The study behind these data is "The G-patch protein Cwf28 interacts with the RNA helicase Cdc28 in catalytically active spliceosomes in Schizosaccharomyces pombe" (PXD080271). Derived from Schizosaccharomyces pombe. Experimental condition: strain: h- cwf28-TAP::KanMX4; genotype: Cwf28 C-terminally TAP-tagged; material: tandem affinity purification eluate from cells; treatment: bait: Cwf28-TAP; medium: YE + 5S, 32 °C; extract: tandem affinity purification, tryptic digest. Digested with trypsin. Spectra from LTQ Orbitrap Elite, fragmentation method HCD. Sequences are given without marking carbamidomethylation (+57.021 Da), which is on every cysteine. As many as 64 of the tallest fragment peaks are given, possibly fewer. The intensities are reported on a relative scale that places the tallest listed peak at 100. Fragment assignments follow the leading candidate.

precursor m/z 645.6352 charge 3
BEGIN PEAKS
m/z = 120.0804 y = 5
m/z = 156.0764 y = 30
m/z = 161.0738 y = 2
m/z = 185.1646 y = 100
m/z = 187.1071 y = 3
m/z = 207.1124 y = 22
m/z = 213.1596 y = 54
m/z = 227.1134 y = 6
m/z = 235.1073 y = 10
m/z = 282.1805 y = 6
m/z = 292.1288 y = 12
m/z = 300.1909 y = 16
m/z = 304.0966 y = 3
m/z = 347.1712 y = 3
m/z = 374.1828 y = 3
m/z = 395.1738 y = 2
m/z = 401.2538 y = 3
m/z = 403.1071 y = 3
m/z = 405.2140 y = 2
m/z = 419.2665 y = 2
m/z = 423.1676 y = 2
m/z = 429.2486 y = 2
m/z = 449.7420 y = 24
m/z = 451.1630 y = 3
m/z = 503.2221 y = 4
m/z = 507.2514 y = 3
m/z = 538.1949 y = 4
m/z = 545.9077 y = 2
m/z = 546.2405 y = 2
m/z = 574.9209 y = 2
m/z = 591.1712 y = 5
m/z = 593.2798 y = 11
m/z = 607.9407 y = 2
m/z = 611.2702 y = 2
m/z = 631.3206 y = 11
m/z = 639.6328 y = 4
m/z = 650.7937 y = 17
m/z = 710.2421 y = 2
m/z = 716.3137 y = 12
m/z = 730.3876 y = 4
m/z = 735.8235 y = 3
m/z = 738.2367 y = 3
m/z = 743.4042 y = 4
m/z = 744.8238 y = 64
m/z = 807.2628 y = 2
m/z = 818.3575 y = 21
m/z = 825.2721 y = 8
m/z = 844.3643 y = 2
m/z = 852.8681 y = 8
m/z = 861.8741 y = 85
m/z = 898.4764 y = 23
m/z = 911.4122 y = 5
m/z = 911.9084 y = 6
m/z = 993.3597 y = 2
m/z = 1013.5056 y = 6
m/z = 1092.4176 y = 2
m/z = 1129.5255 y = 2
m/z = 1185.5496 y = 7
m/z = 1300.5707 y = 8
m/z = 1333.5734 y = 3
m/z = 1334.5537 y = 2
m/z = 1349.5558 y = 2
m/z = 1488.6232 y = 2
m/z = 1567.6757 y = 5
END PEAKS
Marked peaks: 185.1646 = a2; 861.8741 = y16++; 744.8238 = y14++; 213.1596 = b2; 156.0764 = y1; 449.7420 = y8++; 898.4764 = y8; 207.1124 = SF-CO internal; 818.3575 = y15++; 650.7937 = y12++; 300.1909 = b3; 292.1288 = SFG internal; 716.3137 = y13++; 631.3206 = y5; 593.2798 = y11++; 235.1073 = SF internal; 852.8681 = y16-H2O++; 1300.5707 = y12; 1185.5496 = y11; 282.1805 = b3-H2O; 227.1134 = y2; 911.9084 = y17++ isotope; 1013.5056 = y9; 120.0804 = imm(F); 911.4122 = y17++; 503.2221 = y4; 639.6328 = p-H2O+++; 730.3876 = y6; 403.1071 = DGDD internal; 507.2514 = y9++; 735.8235 = y14-H2O++; 374.1828 = y3; 187.1071 = VS internal; 304.0966 = GMD internal; 451.1630 = FGMD internal; 574.9209 = y16+++; 607.9407 = y17+++; 546.2405 = y15+++ isotope; 423.1676 = SFGM internal; 545.9077 = y15+++; 429.2486 = b4-H2O; 405.2140 = KEF internal
Leading candidate: LVSFGMDGDDPAVKEFAH - confident, 99%
Modified residues: none
Monoisotopic mass: 1933.8880 Da
Error: -2.2 ppm
Explained intensity: 91%
Backbone bonds with an ion: 15 of 17
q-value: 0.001
Source protein: Pre-mRNA-splicing factor ATP-dependent RNA helicase-like protein cdc28 (cdc28, Q10752)
Residues: 43-60
Species: Schizosaccharomyces pombe